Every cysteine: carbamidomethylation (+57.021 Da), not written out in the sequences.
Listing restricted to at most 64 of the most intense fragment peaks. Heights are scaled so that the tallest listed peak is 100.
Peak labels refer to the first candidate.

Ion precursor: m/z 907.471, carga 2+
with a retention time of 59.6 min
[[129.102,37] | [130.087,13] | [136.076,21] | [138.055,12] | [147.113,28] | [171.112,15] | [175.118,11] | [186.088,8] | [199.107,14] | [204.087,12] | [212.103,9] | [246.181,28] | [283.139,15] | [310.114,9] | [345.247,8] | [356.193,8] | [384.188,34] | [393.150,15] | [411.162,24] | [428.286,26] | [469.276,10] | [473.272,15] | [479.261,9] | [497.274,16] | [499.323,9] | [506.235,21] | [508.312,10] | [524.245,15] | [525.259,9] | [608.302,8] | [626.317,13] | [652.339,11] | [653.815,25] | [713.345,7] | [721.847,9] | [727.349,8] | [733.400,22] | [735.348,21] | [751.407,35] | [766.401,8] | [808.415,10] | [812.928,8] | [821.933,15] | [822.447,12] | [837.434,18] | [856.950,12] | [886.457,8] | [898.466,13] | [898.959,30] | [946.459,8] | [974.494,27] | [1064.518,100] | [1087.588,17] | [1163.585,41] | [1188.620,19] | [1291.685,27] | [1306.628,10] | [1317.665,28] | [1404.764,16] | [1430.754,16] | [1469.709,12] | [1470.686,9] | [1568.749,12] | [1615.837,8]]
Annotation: y1 (147.11), y2 (246.18), y3 (345.25), y4 (508.31), y6 (766.40), y7 (837.43), y8 (974.49), y9 (1087.59), y10 (1188.62), y11 (1317.67), y12 (1430.75), y13++ (751.41), y14 (1615.84), y14++ (808.42), y15++ (856.95), b2 (199.11), b4 (384.19), b5 (497.27), b6 (626.32), b7 (727.35), b12 (1306.63), b12++ (653.82), b13 (1469.71), b13++ (735.35), b14 (1568.75), y1-H2O (129.10), y1-NH3 (130.09), b5-H2O (479.26), b6-H2O (608.30), b8-H2O (822.45), a2 (171.11), a4 (356.19), a5 (469.28), precursor-H2O++ (898.47), precursor-NH3++ (898.96), int NA (186.09), int PN (212.10), int PNA (283.14), immonium Y (136.08)
Match: TPNALETLHAEEYVVK - secure
Chemical formula: C81H128N20O27 | Theoretical neutral mass: 1812.9258 Da | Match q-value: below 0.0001 | Taxon: Nasonia vitripennis | Order taken from the database: none

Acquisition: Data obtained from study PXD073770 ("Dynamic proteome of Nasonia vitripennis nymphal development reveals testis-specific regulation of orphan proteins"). This one is from Nasonia vitripennis. Cleaved with trypsin. MS/MS acquired on Q Exactive HF.